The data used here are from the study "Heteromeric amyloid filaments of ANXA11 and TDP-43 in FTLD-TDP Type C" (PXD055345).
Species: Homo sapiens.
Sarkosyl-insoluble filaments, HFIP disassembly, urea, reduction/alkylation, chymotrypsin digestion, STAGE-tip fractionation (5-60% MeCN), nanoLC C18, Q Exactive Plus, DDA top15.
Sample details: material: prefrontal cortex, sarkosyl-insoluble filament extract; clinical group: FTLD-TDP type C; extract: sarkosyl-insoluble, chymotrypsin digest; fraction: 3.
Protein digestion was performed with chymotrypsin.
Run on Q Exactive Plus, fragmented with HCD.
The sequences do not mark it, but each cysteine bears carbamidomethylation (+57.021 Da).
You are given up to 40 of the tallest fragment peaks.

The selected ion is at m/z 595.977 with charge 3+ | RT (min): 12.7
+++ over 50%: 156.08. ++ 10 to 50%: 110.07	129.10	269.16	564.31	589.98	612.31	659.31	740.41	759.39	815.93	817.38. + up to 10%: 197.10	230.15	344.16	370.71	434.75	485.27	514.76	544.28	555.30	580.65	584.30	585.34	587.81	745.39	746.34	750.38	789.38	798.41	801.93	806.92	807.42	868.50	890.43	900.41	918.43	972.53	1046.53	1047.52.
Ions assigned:
  110.07 H immonium
  156.08 y1+
  197.10 b2-NH3+
  230.15 internal TK
  269.16 y2+
  344.16 internal GNTA
  370.71 y7++
  434.75 y8++
  485.27 y9++
  514.76 b11-H2O++
  544.28 b6+
  555.30 y11-H2O++
  564.31 y11++
  587.81 b12++
  589.98 prec-H2O+++
  612.31 y6+
  659.31 b7+
  740.41 y7+
  746.34 b8+
  750.38 b16-H2O++
  759.39 b16++
  807.42 b17-NH3++
  815.93 b17++
  817.38 b9+
  868.50 y8+
  900.41 b10-H2O+
  918.43 b10+
  1046.53 b11+
Call: GRGSSVDSATKKGNTALH
Assignment confidence: confident
Modifications: none
Monoisotopic mass: 1784.9129 Da
Share of listed intensity explained: 82%
Backbone bonds with an ion: 9 of 17
Source protein: Ankyrin-2 (ANK2, Q01484)
Location: 85-102
Precursor neutral mass: 1784.909 Da
Termini: one end was not made by the enzyme
Order not fixed by the main ion series: G1-V6, G13-A16